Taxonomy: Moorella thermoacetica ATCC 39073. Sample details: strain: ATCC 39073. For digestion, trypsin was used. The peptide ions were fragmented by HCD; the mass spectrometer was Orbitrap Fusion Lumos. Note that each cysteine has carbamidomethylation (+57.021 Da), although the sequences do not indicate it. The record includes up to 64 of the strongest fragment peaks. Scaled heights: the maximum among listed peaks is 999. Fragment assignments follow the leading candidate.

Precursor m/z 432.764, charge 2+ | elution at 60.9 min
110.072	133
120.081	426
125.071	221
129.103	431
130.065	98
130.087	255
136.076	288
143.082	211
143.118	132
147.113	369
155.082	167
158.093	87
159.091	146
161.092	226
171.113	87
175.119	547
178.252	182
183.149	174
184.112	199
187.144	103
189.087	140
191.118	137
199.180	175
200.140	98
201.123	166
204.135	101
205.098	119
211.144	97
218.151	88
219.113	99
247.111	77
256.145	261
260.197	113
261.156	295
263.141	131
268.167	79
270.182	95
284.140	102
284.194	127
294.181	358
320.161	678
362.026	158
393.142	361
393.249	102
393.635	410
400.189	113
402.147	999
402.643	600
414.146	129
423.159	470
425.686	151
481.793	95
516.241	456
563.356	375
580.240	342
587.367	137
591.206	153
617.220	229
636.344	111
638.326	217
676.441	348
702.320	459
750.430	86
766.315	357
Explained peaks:
120.081,imm(F)
129.103,y1-H2O+
130.087,y1-NH3+
147.113,y1+
161.092,a2+
189.087,b2+
294.181,y2+
393.249,y3+
563.356,y5+
676.441,y6+
Peptide: STLGLVFK
Est. probability: 99%
Competing matches: none
Mods: none | Chemical formula: C41H69N9O11 | Monoisotopic mass: 863.5117 Da | Backbone bonds with an ion: 5 of 7 | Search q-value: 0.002 | Neutral mass: 863.513 Da